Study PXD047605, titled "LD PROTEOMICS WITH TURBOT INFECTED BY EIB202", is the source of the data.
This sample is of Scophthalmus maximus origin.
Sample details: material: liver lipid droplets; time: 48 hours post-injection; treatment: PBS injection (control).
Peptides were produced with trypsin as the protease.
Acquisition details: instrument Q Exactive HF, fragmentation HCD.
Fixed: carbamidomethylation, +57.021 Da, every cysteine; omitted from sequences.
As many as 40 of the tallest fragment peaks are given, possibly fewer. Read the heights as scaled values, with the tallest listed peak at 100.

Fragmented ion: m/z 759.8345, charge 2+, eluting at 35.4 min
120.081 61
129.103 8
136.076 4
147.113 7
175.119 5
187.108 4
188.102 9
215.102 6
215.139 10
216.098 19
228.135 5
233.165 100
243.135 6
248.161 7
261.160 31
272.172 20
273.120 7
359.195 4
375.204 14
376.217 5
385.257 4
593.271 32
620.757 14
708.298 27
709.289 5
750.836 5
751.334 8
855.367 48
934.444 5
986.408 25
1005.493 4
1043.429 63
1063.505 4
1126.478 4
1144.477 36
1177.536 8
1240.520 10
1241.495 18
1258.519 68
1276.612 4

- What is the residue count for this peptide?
  13 amino acid residues.

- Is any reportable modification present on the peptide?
  Nope.

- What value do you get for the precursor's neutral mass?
  Using (m/z − 1.00728) × 2, the mass is 1517.654 Da.

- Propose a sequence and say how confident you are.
  FINTGMFDGCQTK
Match confidence: 0.90
Alternative assignments: none close

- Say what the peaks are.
  Imm-F: 120.08
y1-H2O: 129.10
y1: 147.11
internal NT-CO: 188.10
internal NT: 216.10
internal IN: 228.14
a2: 233.17
y2: 248.16
b2: 261.16
internal NTG: 273.12
y3-NH3: 359.20
b3: 375.20
y3: 376.22
y5: 593.27
y11-H2O++: 620.76
y6: 708.30
precursor-H2O++: 750.84
precursor-H2O++ 13C: 751.33
y7: 855.37
y8: 986.41
y9: 1043.43
y10: 1144.48
y11-H2O: 1240.52
y11-NH3: 1241.50
y11: 1258.52

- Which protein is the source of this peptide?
  Synenkephalin (F2P81_001138, A0A6A4TQH0), residues 497 to 509 (shared; other genes: 2).

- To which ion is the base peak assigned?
  It is a2 at m/z 233.165: the first 2 residues (FI), charge 1+, minus CO.

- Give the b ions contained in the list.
  b2 and b3.

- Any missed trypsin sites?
  None.